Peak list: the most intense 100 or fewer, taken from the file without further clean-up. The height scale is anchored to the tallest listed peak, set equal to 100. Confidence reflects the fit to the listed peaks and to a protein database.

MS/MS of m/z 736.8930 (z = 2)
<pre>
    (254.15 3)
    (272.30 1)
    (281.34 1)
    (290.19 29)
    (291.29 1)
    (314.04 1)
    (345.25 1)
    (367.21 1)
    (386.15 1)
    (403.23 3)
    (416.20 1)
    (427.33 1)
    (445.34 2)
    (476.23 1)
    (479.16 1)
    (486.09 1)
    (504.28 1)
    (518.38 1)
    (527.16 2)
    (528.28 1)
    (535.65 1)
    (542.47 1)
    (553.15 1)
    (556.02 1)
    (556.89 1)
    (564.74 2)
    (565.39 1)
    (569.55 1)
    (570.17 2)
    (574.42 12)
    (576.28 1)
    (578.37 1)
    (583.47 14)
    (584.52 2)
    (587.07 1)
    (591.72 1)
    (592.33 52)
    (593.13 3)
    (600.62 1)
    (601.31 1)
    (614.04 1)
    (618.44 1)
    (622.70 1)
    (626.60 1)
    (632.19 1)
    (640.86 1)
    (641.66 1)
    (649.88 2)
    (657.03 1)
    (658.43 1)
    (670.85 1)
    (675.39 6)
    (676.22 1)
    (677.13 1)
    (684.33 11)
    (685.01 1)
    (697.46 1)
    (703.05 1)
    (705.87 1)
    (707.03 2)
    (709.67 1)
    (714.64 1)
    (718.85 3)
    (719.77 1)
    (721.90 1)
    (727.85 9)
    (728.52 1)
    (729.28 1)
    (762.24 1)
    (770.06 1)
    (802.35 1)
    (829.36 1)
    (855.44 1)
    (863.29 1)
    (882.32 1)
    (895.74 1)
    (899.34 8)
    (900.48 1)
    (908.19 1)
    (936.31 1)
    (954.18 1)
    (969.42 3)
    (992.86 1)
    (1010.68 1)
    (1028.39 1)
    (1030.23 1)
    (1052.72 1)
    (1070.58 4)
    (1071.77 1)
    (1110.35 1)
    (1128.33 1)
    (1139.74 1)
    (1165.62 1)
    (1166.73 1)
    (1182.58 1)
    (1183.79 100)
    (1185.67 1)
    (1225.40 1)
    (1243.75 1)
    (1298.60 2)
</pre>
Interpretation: SK(+229.16)EPPSNTLPSS (secure)
PTMs: a TMT 6/10/11-plex tag on K2 | Calculated monoisotopic mass: 1471.7721 Da | Error: -0.5 ppm | Intensity explained: 78% | Protein: Alpha-hemoglobin-stabilizing protein (Ahsp, Q9CY02) | Location: 91-102 | Precursor neutral mass: 1471.771 Da | Order not fixed by the main ion series: S1-K2, P4-N7, P10-S12
Peak identities:
290.19	y3
403.23	y4
899.34	y9
445.34	b2
574.42	b3
969.42	b7
1070.58	b8
1183.79	b9
592.33	b9++
583.47	b9-H2O++
684.33	b11++ or y11-H2O++
727.85	p-H2O++
900.48	y9 iso1
1071.77	b8 iso1

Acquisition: The study covers Homo sapiens and Mus musculus. Sorted reticulocytes lysed in urea, reduced/alkylated, chloroform-methanol precipitated, Trypsin/LysC digested, TMT labeled, pooled, basic pH reversed-phase fractionated (12 fractions), nanoLC on Accucore C18, Orbitrap Lumos/Ascend with FAIMS in SPS-MS3 mode. The sample: material: sorted blood reticulocytes; method: TMT multiplexed, SPS-MS3 with FAIMS; fraction: BPRP fraction 06. The protein sample was treated with trypsin for digestion. Fragmentation technique: CID. Fragment m/z values are accurate only to about 0.5.